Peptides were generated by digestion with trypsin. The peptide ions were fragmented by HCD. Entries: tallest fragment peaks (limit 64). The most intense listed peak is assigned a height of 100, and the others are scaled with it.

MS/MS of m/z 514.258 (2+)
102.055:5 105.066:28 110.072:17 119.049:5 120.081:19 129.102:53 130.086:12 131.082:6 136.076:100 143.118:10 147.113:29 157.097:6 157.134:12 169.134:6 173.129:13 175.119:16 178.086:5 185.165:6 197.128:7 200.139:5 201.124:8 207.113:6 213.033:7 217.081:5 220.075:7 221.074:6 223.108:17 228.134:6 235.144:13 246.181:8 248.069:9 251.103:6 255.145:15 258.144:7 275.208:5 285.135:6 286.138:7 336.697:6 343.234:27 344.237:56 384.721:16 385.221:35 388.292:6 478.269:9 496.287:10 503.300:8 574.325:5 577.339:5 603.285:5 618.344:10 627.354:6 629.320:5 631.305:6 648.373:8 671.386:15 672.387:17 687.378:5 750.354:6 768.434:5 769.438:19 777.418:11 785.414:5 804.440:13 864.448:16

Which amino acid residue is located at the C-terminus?
Lysine (K)

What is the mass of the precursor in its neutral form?
1026.501 Da, calculated as (m/z − 1.00728) × 2.

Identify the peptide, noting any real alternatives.
YSEAVTMVK
Chance of being right: 99%

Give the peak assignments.
y1 (147.113) | y2 (246.181) | y4 (478.269) | y5 (577.339) | y6 (648.373) | y7 (777.418) | y8 (864.448) | b2 (251.103) | y1-H2O (129.102) | y1-NH3 (130.086) | a2 (223.108) | Imm-E (102.055) | Imm-Y (136.076)

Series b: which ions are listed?
b2.

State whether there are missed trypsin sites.
Missed sites: 0.

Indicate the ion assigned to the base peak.
The peak at m/z 136.076 is Imm-Y: the immonium ion of tyrosine.

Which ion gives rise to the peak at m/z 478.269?
Peak at m/z 478.269, assigned y4: the last 4 residues (TMVK), charge 1+.